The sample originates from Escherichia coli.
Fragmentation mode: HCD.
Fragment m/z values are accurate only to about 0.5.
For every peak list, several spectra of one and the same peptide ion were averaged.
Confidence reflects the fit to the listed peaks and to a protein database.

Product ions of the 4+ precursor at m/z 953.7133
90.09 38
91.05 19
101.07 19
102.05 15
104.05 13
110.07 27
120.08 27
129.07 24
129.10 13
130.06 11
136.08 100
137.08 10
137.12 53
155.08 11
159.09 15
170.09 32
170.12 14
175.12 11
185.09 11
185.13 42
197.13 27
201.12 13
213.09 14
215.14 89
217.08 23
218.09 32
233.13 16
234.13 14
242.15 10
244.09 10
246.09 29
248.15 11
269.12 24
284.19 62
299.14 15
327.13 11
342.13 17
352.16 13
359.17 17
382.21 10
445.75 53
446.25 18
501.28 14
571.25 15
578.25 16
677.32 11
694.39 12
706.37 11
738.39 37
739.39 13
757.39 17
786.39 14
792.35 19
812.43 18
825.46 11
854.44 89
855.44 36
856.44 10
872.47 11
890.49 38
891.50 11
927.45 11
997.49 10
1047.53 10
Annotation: 872.47 y7, 185.13 y1-H2O, 284.19 y2-H2O, 757.39 y6-H2O, 110.07 imm(H), 120.08 imm(F), 136.08 imm(Y)
Likeliest peptide: (me2)-EIPDEVHVDPYLC(cam)TYYYEINNQK(me2)PPFNDVR(me2)
Probability correct: 0.60
Also possible: something else (prob. 0.40)